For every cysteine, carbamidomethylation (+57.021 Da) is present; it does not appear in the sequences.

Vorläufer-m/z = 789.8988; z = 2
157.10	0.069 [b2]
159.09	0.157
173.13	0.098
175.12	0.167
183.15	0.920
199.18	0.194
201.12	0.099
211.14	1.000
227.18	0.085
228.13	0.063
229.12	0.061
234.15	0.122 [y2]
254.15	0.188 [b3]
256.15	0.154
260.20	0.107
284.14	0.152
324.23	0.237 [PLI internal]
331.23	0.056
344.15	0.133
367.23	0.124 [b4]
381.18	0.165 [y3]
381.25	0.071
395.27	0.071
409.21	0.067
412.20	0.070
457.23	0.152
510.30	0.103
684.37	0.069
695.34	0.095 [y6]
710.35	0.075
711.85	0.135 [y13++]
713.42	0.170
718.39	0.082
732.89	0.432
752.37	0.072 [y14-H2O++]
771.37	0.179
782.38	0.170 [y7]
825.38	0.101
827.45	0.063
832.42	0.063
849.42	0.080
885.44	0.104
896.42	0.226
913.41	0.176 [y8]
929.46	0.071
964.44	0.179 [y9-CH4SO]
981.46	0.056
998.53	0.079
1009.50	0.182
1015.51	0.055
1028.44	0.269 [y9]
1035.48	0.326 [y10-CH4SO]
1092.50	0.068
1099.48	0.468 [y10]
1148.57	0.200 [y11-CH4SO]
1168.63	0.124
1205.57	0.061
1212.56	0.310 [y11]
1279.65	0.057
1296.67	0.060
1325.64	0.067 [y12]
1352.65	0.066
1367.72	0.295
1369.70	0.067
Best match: GVPLIADMSSNIM(ox)SK
Confidence in the match: 99%
Bond coverage: 10 of 14 | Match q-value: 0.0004 | From protein: Phosphoserine aminotransferase (692964, Q2F5M8) | Position in protein: 165-179 | Organism: Bombyx mori | Precursor neutral mass: 1577.783 Da

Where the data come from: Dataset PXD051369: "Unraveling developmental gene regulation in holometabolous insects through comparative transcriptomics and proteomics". Material from Bombyx mori was analysed. The sample: material: whole animal; time: pupa, day 3 post-pupation; stage: pupa. Digestion was done with trypsin. Peptides were fragmented with HCD and the spectra were recorded on Orbitrap Exploris 480.